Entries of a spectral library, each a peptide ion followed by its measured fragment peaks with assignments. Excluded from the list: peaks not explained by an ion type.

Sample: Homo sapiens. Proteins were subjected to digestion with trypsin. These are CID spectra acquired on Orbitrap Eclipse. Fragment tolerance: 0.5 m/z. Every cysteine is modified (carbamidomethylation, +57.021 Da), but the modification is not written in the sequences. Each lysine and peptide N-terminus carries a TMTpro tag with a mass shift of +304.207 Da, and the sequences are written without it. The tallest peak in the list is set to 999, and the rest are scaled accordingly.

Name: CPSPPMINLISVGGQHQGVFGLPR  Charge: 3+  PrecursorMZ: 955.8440
465.27	414	b1
589.36	329	y5
627.01	252	y12++
631.31	222	b3-H2O or y18+++
649.38	768	b3
650.36	171	b3 isotope
720.13	225	y14++
745.47	469	y7
776.58	187	y15++
873.48	404	y8
874.52	230	y8 isotope
890.16	180	y17++
928.73	234	b15++
974.52	260	b6
997.27	160	b16++
1010.52	339	y9
1011.48	152	y9 isotope
1061.25	420	b17++
1087.54	303	b7
1089.70	162	b18++
1109.28	409	y21++
1138.95	302	b19++
1177.71	859	y11-H2O
1195.65	251	y11
1196.62	154	y11 isotope
1201.42	999	y23++
1241.28	151	b21++
1252.66	864	y12
1253.60	503	y12 isotope
1297.92	575	b22++
1314.62	170	b9
1351.77	211	y13
1427.78	199	b10
1438.76	620	y14
1439.76	364	y14 isotope
Confidence: very high

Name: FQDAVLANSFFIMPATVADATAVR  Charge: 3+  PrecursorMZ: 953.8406
536.45	29	y11++
602.07	29	y12++
616.95	126	b9-H2O++
632.28	37	y6
699.51	80	b10++
703.38	60	y7
773.13	478	b11++
829.63	999	b12++
865.51	101	b5
866.46	35	b5 isotope
895.22	403	b13++
903.41	34	y9
978.64	57	b6
1049.58	49	b7
1070.23	108	b17-H2O++
1071.57	726	y11
1072.56	316	y11 isotope
1083.33	48	y21++
1163.63	39	b8
1202.67	287	y12
1203.67	129	y12 isotope
1250.59	26	b9
1315.69	78	y13
1316.70	46	y13 isotope
1343.52	91	b23++
1462.81	43	y14
1463.73	30	y14 isotope
1657.83	47	b12
1658.83	35	b12 isotope
Confidence: very high

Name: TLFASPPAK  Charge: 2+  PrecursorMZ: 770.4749
406.26	166	b1
451.34	217	y1
519.36	118	b2
619.40	124	y3
666.43	231	b3
667.50	100	b3 isotope
716.48	999	y4
717.55	246	y4 isotope
737.55	408	b4
803.54	259	y5
804.42	115	y5 isotope
824.51	764	b5
825.48	101	b5 isotope
874.55	163	y6
1021.66	176	y7
1134.76	335	y8
Confidence: very high